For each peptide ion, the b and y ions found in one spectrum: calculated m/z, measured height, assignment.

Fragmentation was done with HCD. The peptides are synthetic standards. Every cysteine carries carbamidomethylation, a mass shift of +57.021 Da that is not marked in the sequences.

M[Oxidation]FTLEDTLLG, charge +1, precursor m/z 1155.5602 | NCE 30
295.11 999 b2
396.16 689 b3
509.24 320 b4
638.29 290 b5
753.31 270 b6
854.36 250 b7
967.44 110 b8

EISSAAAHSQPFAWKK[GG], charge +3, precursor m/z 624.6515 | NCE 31
243.13 160 b2
261.16 230 y1
389.25 260 y2
445.75 130 y6²⁺
575.33 250 y3
621.82 140 y9²⁺
646.37 270 y4
657.34 100 y10²⁺
692.86 180 y11²⁺
728.38 240 y12²⁺
771.89 200 y13²⁺
793.44 100 y5
806.40 100 b15²⁺
815.41 999 y14²⁺
890.49 420 y6
1105.58 120 y8

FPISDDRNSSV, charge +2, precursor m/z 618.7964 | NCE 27
118.09 20 y1
205.12 40 y2
245.13 280 b2
358.21 80 b3
445.24 30 b4
496.74 20 y9²⁺
516.74 40 b9²⁺
545.26 999 y10²⁺
560.27 70 b5
562.29 50 y5
675.30 20 b6
677.32 120 y6
792.35 130 y7
879.38 899 y8
945.44 10 b8
992.46 599 y9
1032.47 20 b9
1089.52 160 y10
1119.51 10 b10

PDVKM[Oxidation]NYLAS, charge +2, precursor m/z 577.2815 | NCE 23
106.05 40 y1
177.09 290 y2
213.09 120 b2
290.17 70 y3
312.16 90 b3
432.70 240 b7²⁺
440.25 40 b4
453.23 20 y4
489.24 899 b8²⁺
524.76 999 b9²⁺
587.29 30 b5
701.33 30 b6
842.41 40 y7
864.39 110 b7
941.48 40 y8
977.48 180 b8
1048.51 10 b9
1056.50 30 y9

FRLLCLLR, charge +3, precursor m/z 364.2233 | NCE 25
144.61 10 y2²⁺
175.12 260 y1
201.15 30 y3²⁺
209.13 30 b3²⁺
265.68 20 b4²⁺
281.16 80 y4²⁺
288.20 719 y2
304.18 270 b2
345.69 40 b5²⁺
401.29 999 y3
417.26 480 b3
472.30 180 y7²⁺
530.34 689 b4
561.32 699 y4
674.40 20 y5
690.38 220 b5
803.46 20 b6

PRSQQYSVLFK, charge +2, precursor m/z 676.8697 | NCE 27
147.11 410 y1
254.16 100 b2
294.18 769 y2
380.69 20 b6²⁺
407.27 300 y3
424.21 130 b7²⁺
469.25 40 b4
473.74 240 b8²⁺
506.33 30 y4
530.28 180 b9²⁺
593.37 80 y5
597.31 60 b5
603.82 100 b10²⁺
628.34 70 y10²⁺
756.43 30 y6
760.37 110 b6
847.41 190 b7
946.47 689 b8
1059.56 999 b9
1099.58 70 y9
1206.63 460 b10

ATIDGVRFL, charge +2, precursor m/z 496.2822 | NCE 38
132.10 10 y1
173.09 170 b2
279.17 40 y2
435.27 80 y3
534.34 40 y4
591.36 999 y5
706.39 889 y6
819.47 290 y7
920.52 30 y8

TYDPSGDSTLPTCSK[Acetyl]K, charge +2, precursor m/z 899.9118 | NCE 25
147.11 20 y1
265.12 50 b2
317.22 10 y2
380.15 130 b3
404.25 30 y3
564.28 20 y4
621.25 20 b6
665.33 20 y5
710.34 999 y13²⁺
736.28 40 b7
762.38 629 y6
767.86 350 y14²⁺
823.31 20 b8
849.39 10 y15²⁺
875.47 90 y7
924.36 30 b9
976.51 50 y8
1037.44 130 b10
1063.55 90 y9
1178.57 40 y10
1235.59 70 y11
1322.63 40 y12
1419.68 150 y13
1534.71 60 y14